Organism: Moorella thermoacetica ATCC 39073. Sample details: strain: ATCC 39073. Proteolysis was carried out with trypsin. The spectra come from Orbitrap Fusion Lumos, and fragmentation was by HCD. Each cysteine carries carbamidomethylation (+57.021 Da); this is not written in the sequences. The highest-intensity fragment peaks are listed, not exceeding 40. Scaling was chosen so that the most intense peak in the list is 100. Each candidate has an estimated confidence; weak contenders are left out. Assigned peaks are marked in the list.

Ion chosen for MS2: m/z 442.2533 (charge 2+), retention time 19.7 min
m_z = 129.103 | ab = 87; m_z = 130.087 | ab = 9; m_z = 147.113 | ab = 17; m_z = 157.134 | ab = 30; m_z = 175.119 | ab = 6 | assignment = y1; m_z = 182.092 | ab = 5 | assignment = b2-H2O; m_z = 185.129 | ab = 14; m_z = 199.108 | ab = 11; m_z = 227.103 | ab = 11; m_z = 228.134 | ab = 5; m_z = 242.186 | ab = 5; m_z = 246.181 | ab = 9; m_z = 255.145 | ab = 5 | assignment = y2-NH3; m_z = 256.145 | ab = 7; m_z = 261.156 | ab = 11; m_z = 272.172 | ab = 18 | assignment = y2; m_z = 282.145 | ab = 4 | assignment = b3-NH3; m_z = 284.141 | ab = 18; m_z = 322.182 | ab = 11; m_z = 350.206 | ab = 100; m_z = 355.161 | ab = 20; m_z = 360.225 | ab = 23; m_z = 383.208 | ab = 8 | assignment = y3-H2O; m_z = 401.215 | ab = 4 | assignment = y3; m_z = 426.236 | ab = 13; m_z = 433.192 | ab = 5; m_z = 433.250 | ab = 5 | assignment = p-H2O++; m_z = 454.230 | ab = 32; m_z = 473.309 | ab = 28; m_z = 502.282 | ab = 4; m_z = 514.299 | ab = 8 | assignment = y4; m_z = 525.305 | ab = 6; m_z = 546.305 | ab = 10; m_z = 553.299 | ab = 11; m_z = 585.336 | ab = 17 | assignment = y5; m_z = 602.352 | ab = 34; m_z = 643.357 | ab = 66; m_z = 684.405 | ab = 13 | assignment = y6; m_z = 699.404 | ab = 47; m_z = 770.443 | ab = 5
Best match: QAVAIEPR
How sure: 90%
Modifications: none
Formula: C38H66N12O12
Theoretical neutral mass: 882.4923 Da
Share of listed intensity explained: 13%
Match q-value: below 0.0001
Observed mass: 882.492 Da
Apparently also in the isolation window: LKPWVGGK, charge 2, m/z 442.77; its peaks: y1 147.113, b2 242.186, y3 261.156, y4 360.225, y5 546.305, y6 643.357